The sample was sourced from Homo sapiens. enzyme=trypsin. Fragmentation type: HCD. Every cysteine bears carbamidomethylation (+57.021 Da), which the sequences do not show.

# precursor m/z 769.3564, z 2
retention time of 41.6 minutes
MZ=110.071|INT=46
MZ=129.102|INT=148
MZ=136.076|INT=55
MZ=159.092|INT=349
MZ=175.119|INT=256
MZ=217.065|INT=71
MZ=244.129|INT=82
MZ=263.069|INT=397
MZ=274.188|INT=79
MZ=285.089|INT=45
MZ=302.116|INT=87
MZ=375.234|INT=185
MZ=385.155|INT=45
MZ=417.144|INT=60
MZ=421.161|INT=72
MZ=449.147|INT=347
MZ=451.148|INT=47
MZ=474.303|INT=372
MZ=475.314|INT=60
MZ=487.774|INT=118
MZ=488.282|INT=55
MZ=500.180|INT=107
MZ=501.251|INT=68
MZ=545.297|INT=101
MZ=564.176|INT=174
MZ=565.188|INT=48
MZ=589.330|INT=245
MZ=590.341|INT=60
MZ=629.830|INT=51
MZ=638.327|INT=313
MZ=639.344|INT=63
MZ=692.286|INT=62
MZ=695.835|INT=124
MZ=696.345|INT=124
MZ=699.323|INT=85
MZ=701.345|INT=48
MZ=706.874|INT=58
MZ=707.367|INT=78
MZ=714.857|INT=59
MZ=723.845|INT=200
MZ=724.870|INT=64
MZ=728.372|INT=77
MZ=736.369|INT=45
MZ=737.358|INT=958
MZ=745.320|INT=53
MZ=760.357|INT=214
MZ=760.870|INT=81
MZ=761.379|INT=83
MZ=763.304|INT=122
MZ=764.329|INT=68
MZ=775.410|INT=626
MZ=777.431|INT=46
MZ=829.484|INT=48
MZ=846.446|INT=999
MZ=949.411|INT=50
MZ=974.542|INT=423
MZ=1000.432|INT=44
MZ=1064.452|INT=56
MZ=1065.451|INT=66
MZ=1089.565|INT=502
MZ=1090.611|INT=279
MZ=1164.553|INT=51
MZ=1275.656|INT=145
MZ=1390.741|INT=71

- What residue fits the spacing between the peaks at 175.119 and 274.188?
  A residue mass of 99.068, that of valine (V), matches the observed gap of 99.069.

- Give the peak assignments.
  {"175.119": "y1", "274.188": "y2", "375.234": "y3", "474.303": "y4", "589.330": "y5", "775.410": "y6", "846.446": "y7", "974.542": "y8", "487.774": "y8(2+)", "1089.565": "y9", "1275.656": "y10", "638.327": "y10(2+)", "695.835": "y11(2+)", "263.069": "b2", "449.147": "b3", "564.176": "b4", "763.304": "b6", "500.180": "b4-CH4SO", "737.358": "prec-CH4SO(2+)", "760.357": "prec-H2O(2+)", "244.129": "int(DK)", "302.116": "int(DW)", "159.092": "imm. W"}

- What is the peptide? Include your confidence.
  M(ox)DWDKAWDVTVR, firm

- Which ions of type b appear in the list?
  b2, b3, b4 and b6.

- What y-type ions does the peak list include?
  y1, y2, y3, y4, y5, y6, y7, y8, y9, y10 and y11.

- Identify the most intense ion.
  m/z 846.446 is identified as y7, representing the last 7 residues (AWDVTVR), charge 1+.

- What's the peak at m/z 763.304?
  Ion b6 is the peak at m/z 763.304: the first 6 residues (MDWDKA), charge 1+.